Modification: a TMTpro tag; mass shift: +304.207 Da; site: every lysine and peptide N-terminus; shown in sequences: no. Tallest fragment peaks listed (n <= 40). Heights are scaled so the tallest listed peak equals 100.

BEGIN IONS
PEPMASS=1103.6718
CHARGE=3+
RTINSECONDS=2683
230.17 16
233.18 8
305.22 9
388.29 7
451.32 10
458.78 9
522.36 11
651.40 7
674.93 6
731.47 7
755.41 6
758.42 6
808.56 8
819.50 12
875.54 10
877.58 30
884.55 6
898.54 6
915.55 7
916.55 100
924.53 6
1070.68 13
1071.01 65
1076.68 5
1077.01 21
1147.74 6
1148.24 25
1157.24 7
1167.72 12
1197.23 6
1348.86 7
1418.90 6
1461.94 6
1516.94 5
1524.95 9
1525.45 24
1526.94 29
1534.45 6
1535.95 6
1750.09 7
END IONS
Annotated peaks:
y1 451.32
y2 522.36
y3 651.40
y5 819.50
y6 916.55
y6^2 458.78
y7 1348.86
y7^2 674.93
y8 1461.94
y8^2 731.47
y13^2 1167.72
b2 808.56
b8^2 924.53
b10^2 1197.23
y6-H2O 898.54
b3-H3PO4 877.58
b8-H3PO4 1750.09
b8-H3PO4^2 875.54
b10-H3PO4^2 1148.24
prec-H3PO4^3 1071.01
intact tag 305.22
Candidates: {"AKS[Phospho]PVKEDIKPPAEAK": "99%"}
Modifications: phosphorylation on S3
Chemical formula: C116[13C]35H256N25[15N]10O42P
Bond coverage: 9 of 15
From protein: Neurofilament heavy polypeptide (Nefh, P19246)
Position in protein: 793-808
Observed mass: 3307.994 Da
Residues whose order the peaks leave open: A1-K2, P4-D8, P12-A13

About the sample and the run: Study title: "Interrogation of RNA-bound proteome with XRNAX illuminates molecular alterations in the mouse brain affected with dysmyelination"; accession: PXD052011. This sample is of Mus musculus origin. Sample details: material: whole brain. Peptides were produced with trypsin as the protease. The instrument in this experiment was Q Exactive HF-X; ions were fragmented by HCD.